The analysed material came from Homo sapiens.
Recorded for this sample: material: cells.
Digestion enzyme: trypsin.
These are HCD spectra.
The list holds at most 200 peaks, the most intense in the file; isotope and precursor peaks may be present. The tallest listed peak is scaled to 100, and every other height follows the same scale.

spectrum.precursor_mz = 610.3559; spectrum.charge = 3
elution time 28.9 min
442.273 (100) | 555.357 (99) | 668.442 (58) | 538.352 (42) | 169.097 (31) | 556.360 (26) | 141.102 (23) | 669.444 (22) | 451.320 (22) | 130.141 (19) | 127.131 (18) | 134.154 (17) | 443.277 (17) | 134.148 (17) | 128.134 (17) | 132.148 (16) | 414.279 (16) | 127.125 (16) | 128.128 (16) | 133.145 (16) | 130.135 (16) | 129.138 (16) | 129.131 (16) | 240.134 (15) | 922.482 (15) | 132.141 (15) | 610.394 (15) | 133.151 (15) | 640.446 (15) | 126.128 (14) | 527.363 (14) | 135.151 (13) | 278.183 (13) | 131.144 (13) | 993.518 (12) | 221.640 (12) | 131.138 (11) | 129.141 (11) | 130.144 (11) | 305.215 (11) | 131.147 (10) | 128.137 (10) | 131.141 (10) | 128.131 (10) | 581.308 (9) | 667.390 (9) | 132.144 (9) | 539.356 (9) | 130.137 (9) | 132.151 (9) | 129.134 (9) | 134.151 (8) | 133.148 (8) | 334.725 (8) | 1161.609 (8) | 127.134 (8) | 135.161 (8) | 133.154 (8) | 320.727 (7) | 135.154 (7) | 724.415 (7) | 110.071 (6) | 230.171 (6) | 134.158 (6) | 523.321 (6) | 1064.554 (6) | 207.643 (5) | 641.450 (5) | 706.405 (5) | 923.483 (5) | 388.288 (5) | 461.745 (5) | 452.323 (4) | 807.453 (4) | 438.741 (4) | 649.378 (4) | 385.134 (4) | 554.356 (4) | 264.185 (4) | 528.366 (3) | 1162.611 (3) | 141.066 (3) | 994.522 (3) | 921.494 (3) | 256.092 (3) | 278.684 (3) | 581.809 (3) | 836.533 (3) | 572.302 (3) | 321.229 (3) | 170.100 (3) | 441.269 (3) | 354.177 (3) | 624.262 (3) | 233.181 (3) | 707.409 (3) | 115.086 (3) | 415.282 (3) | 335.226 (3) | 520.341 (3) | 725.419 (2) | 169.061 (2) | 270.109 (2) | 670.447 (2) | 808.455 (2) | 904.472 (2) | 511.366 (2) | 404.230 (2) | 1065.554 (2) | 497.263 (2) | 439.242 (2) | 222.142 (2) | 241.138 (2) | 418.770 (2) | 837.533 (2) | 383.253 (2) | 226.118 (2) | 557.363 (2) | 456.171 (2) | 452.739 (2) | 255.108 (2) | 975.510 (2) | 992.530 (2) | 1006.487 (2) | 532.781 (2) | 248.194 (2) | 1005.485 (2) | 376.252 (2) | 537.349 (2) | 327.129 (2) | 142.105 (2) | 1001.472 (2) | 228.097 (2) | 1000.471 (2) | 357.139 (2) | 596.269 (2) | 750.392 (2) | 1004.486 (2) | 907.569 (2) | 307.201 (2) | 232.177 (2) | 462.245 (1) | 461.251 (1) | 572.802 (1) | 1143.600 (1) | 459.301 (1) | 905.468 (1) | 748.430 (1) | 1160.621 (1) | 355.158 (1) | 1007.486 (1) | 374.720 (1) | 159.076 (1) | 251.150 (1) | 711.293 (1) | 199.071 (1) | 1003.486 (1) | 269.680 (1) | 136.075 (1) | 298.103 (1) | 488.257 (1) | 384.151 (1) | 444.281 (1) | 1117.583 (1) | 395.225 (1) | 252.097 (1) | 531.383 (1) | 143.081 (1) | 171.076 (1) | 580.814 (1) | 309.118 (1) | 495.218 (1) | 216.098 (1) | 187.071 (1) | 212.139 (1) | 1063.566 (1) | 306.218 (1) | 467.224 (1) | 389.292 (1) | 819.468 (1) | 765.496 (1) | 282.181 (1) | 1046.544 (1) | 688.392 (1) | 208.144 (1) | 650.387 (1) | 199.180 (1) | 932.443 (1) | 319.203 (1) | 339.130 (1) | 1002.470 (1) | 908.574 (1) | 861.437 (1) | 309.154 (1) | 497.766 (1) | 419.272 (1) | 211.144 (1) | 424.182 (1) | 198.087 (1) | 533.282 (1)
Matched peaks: 451.32 -> y1 +K[+304.2071], 538.35 -> y2 +S, 269.68 -> y2 2+, 667.39 -> y3 +E, 724.42 -> y4 +G, 922.48 -> y6 +N[-17.0265]T, 461.75 -> y6 2+, 993.52 -> y7 +A, 497.26 -> y7 2+, 1064.55 -> y8 +A, 532.78 -> y8 2+, 1161.61 -> y9 +P, 581.31 -> y9 2+, 442.27 -> b1 +[+304.2071]-H, 221.64 -> b1 2+, 555.36 -> b2 +L, 278.18 -> b2 2+, 668.44 -> b3 +I, 334.73 -> b3 2+, 765.50 -> b4 +P, 383.25 -> b4 2+, 836.53 -> b5 +A, 418.77 -> b5 2+, 907.57 -> b6 +A, 520.34 -> y2-H2O, 706.41 -> y4-H2O, 807.45 -> y5-H2O, 404.23 -> y5-H2O 2+, 904.47 -> y6-H2O, 452.74 -> y6-H2O 2+, 975.51 -> y7-H2O, 488.26 -> y7-H2O 2+, 1046.54 -> y8-H2O, 1143.60 -> y9-H2O, 572.30 -> y9-H2O 2+, 537.35 -> b2-H2O, 414.28 -> a1, 527.36 -> a2, 640.45 -> a3, 115.09 -> int AA-CO, 141.07 -> int AN[-17.0265]-CO, 141.10 -> int PA-CO, 143.08 -> int AA, 159.08 -> int TG, 169.06 -> int AN[-17.0265], 169.10 -> int PA, 171.08 -> int N[-17.0265]T-CO, 187.07 -> int GE, 199.07 -> int N[-17.0265]T, 211.14 -> int IP, 240.13 -> int PAA, 252.10 -> int AN[-17.0265]T-H2O, 256.09 -> int N[-17.0265]TG, 270.11 -> int AN[-17.0265]T, 282.18 -> int IPA, 327.13 -> int AN[-17.0265]TG, 385.13 -> int N[-17.0265]TGE, 495.22 -> int PAAN[-17.0265]TG, 110.07 -> immonium H, 305.22 -> whole tag, 126.13 -> reporter, 127.13 -> reporter, 127.13 -> reporter, 127.13 -> reporter, 128.13 -> reporter, 128.13 -> reporter, 128.13 -> reporter, 128.14 -> reporter, 129.13 -> reporter, 129.13 -> reporter, 129.14 -> reporter, 129.14 -> reporter, 130.14 -> reporter, 130.14 -> reporter, 130.14 -> reporter, 130.14 -> reporter, 131.14 -> reporter, 131.14 -> reporter, 131.14 -> reporter, 131.15 -> reporter, 132.14 -> reporter, 132.14 -> reporter, 132.15 -> reporter, 132.15 -> reporter, 133.15 -> reporter, 133.15 -> reporter, 133.15 -> reporter, 133.15 -> reporter, 134.15 -> reporter, 134.15 -> reporter, 134.15 -> reporter, 134.16 -> reporter, 135.15 -> reporter, 135.15 -> reporter, 135.16 -> reporter, 142.11 -> int PA-CO isotope, 170.10 -> int PA isotope, 222.14 -> b1 2+ isotope, 241.14 -> int PAA isotope, 278.68 -> b2 2+ isotope, 306.22 -> whole tag isotope, 335.23 -> b3 2+ isotope, 415.28 -> a1 isotope, 419.27 -> b5 2+ isotope, 443.28 -> b1 isotope, 444.28 -> b1 2nd isotope, 452.32 -> y1 isotope, 462.25 -> y6 2+ isotope, 497.77 -> y7 2+ isotope, 528.37 -> a2 isotope, 533.28 -> y8 2+ isotope, 539.36 -> y2 isotope, 556.36 -> b2 isotope, 557.36 -> b2 2nd isotope, 572.80 -> y9-H2O 2+ isotope, 581.81 -> y9 2+ isotope, 641.45 -> a3 isotope, 669.44 -> b3 isotope, 670.45 -> b3 2nd isotope, 707.41 -> y4-H2O isotope, 725.42 -> y4 isotope, 808.46 -> y5-H2O isotope, 837.53 -> b5 isotope, 905.47 -> y6-H2O isotope, 908.57 -> b6 isotope, 923.48 -> y6 isotope, 994.52 -> y7 isotope, 1065.55 -> y8 isotope, 1162.61 -> y9 isotope
Candidate: [+304.2071]-HLIPAAN[-17.0265]TGESK[+304.2071]
How sure: 40%
Also possible: something unlisted 60%